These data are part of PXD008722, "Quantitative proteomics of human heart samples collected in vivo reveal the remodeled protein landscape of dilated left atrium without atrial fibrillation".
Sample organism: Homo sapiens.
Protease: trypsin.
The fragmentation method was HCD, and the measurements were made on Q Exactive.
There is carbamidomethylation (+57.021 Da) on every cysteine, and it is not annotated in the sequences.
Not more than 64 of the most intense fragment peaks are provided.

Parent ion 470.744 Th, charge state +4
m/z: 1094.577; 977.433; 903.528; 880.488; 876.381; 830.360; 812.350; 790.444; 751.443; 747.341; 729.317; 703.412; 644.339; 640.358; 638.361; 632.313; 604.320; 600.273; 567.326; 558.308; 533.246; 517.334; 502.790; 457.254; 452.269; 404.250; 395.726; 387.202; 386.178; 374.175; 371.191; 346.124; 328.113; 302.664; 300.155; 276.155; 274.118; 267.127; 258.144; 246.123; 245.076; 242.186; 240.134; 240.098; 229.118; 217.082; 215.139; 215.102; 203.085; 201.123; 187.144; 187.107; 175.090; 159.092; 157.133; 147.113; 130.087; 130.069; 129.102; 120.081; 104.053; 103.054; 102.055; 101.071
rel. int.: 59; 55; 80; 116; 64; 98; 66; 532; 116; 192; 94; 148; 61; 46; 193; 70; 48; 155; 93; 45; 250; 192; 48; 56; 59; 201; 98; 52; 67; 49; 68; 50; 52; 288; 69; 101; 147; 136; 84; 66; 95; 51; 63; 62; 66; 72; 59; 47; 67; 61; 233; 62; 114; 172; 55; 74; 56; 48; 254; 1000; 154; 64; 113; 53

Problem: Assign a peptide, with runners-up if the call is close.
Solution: FNRDVDETISWIKEK
Estimated confidence: very strong
Next best: nothing close

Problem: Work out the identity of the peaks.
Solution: 120.081 imm(F), 790.444 y6, 129.102 y1-H2O, 533.246 b4, 187.144 int TI-CO, 404.250 y3, 517.334 y4, 747.341 b6, 159.092 imm(W), 703.412 y5, 274.118 int SW, 267.127 b4++, 102.055 imm(E), 276.155 y2, 395.726 y6++, 245.076 int DE, 258.144 y2-H2O, 903.528 y7, 147.113 y1, 217.082 int DE-CO, 632.313 b5, 386.178 int NRD, 246.123 int SW-CO, 876.381 b7, 187.107 int DV-CO, 201.123 int IS, 452.269 y7++, 215.139 int TI, 130.087 y1-NH3, 977.433 b8, 328.113 int DET-H2O, 387.202 int ISW, 242.186 int IK, 346.124 int DET, 374.175 b6++, 502.790 y8++, 604.320 a5, 130.069 y2-NH3++, 215.102 int DV, 558.308 y9-H2O++